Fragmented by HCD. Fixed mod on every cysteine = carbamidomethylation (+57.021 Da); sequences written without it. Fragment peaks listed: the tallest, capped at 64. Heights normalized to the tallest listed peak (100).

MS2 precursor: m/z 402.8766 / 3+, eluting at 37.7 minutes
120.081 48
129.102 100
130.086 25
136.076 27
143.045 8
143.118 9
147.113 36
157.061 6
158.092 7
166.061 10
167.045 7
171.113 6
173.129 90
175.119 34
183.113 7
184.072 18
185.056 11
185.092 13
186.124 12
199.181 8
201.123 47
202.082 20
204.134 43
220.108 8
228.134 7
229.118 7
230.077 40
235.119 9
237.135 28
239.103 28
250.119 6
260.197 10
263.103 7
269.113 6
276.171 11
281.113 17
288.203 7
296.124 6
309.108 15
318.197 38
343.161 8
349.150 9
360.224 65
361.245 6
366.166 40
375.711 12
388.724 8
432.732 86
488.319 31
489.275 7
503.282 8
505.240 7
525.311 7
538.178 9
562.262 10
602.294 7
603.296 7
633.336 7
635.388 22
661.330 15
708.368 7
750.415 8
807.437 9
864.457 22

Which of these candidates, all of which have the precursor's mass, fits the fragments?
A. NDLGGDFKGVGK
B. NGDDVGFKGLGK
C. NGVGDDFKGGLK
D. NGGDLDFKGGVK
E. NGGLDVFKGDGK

The answer is A.

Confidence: 99%
Explained peaks: 120.08 F immonium, 129.10 y1-H2O, 130.09 y1-NH3, 143.12 LG-CO internal, 147.11 y1, 171.11 LG internal, 186.12 y2-H2O, 201.12 DL-CO internal, 202.08 a2, 204.13 y2, 228.13 LGG internal, 229.12 DL internal, 230.08 b2, 263.10 DF internal, 276.17 FK internal, 318.20 y6++, 343.16 b3, 360.22 y4, 375.71 y7++, 432.73 y9++, 488.32 y5, 489.28 y10++, 635.39 y6, 750.42 y7, 807.44 y8, 864.46 y9